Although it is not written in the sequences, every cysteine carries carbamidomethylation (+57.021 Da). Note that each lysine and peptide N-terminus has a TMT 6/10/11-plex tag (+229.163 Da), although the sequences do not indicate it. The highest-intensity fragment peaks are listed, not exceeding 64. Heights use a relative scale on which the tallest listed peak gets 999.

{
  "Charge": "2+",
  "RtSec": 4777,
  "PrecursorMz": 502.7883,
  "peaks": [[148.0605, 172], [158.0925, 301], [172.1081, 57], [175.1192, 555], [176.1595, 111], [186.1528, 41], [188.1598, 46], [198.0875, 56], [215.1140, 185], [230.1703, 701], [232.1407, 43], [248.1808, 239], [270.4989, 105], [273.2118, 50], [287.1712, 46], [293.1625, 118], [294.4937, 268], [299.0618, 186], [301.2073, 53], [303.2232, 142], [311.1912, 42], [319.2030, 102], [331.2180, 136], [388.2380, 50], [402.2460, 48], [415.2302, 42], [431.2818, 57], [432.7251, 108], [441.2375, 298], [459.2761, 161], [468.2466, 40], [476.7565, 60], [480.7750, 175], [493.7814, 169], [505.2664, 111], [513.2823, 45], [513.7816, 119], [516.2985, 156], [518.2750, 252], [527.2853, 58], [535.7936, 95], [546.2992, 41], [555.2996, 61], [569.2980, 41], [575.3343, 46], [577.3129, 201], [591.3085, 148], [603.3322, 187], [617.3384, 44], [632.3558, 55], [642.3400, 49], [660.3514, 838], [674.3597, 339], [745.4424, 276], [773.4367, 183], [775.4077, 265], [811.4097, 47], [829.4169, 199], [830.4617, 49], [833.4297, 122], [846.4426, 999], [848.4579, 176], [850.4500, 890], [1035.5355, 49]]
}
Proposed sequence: TGAGSGLGR [50%]; alternatively TGAGSGIGR [50%]
Neutral mass: 1003.562 Da
Matched peaks under the best match: y1-NH3 158.09; y1 175.12; y2-NH3 215.11; whole tag 230.17; y2 232.14; a1 303.22; b1 331.22; b2 388.24; y4 402.25; a3 431.28; b3 459.28; p-H2O++ 493.78; b4 516.30; y6 546.30; a5 575.33; b5 603.33; y7 617.34; a6 632.36; b6-H2O 642.34; b6 660.35; y8 674.36; a7 745.44; b7 773.44; b8 830.46

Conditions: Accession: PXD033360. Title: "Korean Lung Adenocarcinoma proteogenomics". The sample was obtained from Homo sapiens. Sample conditions: material: lung tissue; clinical group: never-smoker lung adenocarcinoma without EGFR or ALK alteration; extract: tryptic peptides, high-pH reversed-phase fraction, global proteome; fraction: 9. The protease here was trypsin. Acquired on Q Exactive with HCD.